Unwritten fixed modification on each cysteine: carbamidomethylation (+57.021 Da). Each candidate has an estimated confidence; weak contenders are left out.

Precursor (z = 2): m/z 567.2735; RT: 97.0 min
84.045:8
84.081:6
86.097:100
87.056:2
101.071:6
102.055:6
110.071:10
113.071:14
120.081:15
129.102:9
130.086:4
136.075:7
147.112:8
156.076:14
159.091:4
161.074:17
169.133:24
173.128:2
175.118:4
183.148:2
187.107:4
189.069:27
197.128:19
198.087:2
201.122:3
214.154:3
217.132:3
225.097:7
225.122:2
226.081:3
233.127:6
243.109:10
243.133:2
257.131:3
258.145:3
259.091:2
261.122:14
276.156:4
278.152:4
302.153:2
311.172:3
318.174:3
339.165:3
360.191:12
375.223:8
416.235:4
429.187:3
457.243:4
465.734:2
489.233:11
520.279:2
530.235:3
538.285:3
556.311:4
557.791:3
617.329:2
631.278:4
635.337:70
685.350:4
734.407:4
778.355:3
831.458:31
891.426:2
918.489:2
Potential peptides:
- QNLFTTWSH (0.95)
Modifications: none
Monoisotopic mass: 1132.5302 Da
Precursor error: +2.0 ppm
Intensity explained: 34%
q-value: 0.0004
Protein: Cytoplasmic dynein 1 heavy chain 1 (Dync1h1, Q9JHU4)
Residues: 3524-3532
Measured neutral mass: 1132.532 Da
Specificity: one end was not made by the enzyme
Stretches of unproven order: Q1-N2
Labelled peaks: y1 = 156.076, y3 = 429.187, y4 = 530.235, y5 = 631.278, y6 = 778.355, b2 = 243.109, b7 = 891.426, b2-H2O = 225.097, b2-NH3 = 226.081, b3-NH3 = 339.165, a1 = 101.071, imm Q-NH3 = 84.045, imm L/I = 86.097, imm N = 87.056, imm H = 110.071, imm F = 120.081, imm W = 159.091

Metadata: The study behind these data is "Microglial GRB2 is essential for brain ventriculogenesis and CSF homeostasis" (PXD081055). Organism(s): Mus musculus. The sample: material: whole brain; genotype: wild type (Grb2 fl/fl control). The protease used was trypsin. Precursors were fragmented using HCD; instrument: Q Exactive Plus.